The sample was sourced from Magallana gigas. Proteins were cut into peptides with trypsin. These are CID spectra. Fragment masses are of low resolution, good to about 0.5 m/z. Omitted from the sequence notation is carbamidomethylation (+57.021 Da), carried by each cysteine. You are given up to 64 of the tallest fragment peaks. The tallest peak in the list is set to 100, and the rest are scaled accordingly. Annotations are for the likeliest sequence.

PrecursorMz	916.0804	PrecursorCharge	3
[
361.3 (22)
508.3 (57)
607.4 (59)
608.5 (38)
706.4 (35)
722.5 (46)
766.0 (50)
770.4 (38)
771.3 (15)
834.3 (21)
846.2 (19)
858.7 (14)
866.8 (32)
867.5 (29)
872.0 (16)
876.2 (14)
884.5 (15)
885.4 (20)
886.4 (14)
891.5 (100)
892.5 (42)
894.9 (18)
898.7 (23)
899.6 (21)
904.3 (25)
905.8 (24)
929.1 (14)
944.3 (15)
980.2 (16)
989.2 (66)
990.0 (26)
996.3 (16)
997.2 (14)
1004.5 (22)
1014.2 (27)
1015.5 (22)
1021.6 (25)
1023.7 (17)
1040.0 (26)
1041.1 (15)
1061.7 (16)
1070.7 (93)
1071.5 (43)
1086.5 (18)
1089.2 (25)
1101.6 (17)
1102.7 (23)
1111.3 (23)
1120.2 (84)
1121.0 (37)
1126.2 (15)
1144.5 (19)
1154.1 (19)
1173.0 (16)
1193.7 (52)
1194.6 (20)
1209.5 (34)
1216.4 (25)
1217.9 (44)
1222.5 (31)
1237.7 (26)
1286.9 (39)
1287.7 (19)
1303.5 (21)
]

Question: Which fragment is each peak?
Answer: y(3) = 361.3; y(4) = 508.3; y(5) = 607.4; y(6) = 706.4; y(13)++ = 722.5; y(14)++ = 766.0; b(6) = 770.4; b(6) 13C = 771.3; y(16)++ = 866.8; b(15)++ = 872.0; b(7) = 885.4; b(7) 13C = 886.4; y(8) = 891.5; y(8) 13C = 892.5; y(18)-H2O++ = 980.2; y(18)++ = 989.2; b(8)-H2O = 996.3; y(9) = 1004.5; b(19)-H2O++ = 1061.7; b(19)++ = 1070.7; y(20)++ = 1089.2; y(10)-NH3 or b(9) = 1101.6; b(20)++ = 1120.2; b(21)++ = 1193.7; b(10) = 1216.4; b(22)++ = 1222.5; b(23)++ = 1286.9; b(11) = 1303.5

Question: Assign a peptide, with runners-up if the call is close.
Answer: FDFCTVDESDSPVENLGQVVFGER
Conf.: confident, 99%
Lower-ranked matches: none

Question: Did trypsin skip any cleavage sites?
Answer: No missed sites.

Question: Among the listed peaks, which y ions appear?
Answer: y3, y4, y5, y6, y8, y9, y13, y14, y16, y18 and y20.